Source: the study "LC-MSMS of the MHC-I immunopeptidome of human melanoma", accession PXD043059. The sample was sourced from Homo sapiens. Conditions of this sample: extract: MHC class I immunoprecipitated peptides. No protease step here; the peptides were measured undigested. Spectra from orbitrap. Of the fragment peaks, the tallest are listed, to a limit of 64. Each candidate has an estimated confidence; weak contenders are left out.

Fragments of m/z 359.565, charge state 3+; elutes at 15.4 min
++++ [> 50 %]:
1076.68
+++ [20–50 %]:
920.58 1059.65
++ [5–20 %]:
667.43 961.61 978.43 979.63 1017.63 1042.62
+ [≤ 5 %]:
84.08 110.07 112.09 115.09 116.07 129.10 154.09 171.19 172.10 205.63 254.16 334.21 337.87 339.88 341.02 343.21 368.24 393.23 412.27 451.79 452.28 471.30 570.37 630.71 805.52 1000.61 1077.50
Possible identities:
  RPRPVKARP | 99%
Monoisotopic mass: 1075.6727 Da; Explained intensity: 63%; Backbone bonds with an ion: 8 of 8; Organism: Homo sapiens
Peak identities:
- y1 +P, 116.07
- y3 +AR, 343.21
- y4 +K, 471.30
- y5 +V, 570.37
- y6 +P, 667.43
- y6(2+), 334.21
- y7(2+) +R, 412.27
- y8 +P, 920.58
- b2 +RP, 254.16
- b3(2+) +R, 205.63
- b7, 805.52
- b8 +R, 961.61
- y8-17(2+), 452.28
- b3-17, 393.23
- precursor, 1076.68
- K-17 immonium, 84.08
- R-17 immonium, 112.09